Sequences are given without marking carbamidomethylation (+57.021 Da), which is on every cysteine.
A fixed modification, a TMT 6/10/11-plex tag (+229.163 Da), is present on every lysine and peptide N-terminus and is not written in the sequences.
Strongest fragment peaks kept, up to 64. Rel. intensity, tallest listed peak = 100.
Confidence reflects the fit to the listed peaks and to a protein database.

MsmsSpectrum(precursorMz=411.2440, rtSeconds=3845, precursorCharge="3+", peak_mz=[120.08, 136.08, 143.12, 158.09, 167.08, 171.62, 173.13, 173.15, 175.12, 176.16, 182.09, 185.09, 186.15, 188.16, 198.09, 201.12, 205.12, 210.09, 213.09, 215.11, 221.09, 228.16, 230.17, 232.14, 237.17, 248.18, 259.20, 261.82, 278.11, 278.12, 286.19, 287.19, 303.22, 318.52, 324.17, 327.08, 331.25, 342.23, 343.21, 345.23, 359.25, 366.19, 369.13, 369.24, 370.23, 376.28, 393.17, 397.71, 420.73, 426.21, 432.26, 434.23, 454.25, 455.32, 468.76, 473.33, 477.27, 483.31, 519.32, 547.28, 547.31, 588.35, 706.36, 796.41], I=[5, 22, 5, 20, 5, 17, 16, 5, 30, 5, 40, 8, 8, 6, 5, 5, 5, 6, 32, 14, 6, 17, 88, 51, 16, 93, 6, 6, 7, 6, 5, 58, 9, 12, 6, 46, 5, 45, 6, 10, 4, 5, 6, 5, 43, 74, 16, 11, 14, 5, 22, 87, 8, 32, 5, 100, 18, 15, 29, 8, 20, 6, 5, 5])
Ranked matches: {"GM(ox)LPDPK": "99%"}
PTMs: oxidation on M2
Elemental formula: C49[13C]8H96N10[15N]2O15S
Precursor error: +4.4 ppm
Bond coverage: 6 of 6
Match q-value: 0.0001
Measured neutral mass: 1230.710 Da
Assignments:
- 376.28: y1
- 473.33: y2
- 237.17: y2^2
- 588.35: y3
- 343.21: y4^2
- 287.19: b1
- 434.23: b2
- 547.31: b3
- 359.25: y1-NH3
- 455.32: y2-H2O
- 370.23: b2-CH4SO
- 483.31: b3-CH4SO
- 259.20: a1
- 519.32: a3
- 230.17: cleaved tag

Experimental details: Organism(s): Mus musculus. The sample: material: spinal cord, Triton X-100 insoluble fraction; extract: 0.5% Triton X-100 insoluble fraction. The enzyme used for digestion was trypsin. Source instrument: Orbitrap Fusion Lumos.